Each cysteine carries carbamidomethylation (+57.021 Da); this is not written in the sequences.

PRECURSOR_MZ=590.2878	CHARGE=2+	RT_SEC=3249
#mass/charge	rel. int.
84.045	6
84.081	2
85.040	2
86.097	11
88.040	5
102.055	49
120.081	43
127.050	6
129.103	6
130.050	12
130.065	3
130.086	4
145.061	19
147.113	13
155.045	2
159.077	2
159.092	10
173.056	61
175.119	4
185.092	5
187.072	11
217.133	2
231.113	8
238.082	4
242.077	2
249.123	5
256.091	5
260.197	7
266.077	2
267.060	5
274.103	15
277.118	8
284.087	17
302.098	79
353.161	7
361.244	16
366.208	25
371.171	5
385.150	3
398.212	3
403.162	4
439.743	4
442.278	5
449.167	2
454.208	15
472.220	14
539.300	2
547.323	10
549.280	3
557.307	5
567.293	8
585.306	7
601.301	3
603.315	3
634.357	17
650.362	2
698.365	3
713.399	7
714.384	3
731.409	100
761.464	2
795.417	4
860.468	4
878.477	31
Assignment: DGEFPSWTLK (secure)
Mods: none
Formula: C55H78N12O17
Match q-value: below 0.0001
Protein's organism: Frankia alni
Precursor neutral mass: 1178.561 Da
Assignments: 84.045 = imm E-H2O | 84.081 = imm K-NH3 | 86.097 = imm L/I | 88.040 = a1 | 102.055 = imm E | 120.081 = imm F | 129.103 = y1-H2O | 130.086 = y1-NH3 | 145.061 = a2 | 147.113 = y1 | 155.045 = b2-H2O | 159.077 = int(GE-CO) | 159.092 = imm W | 173.056 = b2 | 185.092 = int(PS) | 187.072 = int(GE) | 249.123 = int(EF-CO) | 260.197 = y2 | 274.103 = a3 | 277.118 = int(EF) | 284.087 = b3-H2O | 302.098 = b3 | 353.161 = int(PSW-H2O) | 361.244 = y3 | 366.208 = y6²⁺ | 371.171 = int(PSW) | 439.743 = y7²⁺ | 449.167 = b4 | 472.220 = int(PSWT) | 547.323 = y4 | 585.306 = int(PSWTL) | 634.357 = y5 | 713.399 = y6-H2O | 714.384 = y6-NH3 | 731.409 = y6 | 860.468 = y7-H2O | 878.477 = y7

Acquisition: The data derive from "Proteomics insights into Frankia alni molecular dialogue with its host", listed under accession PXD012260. The specimen is from Frankia alni ACN14a. Sample conditions: strain: ACN14a. The proteins underwent trypsin digestion. The data come from Q Exactive.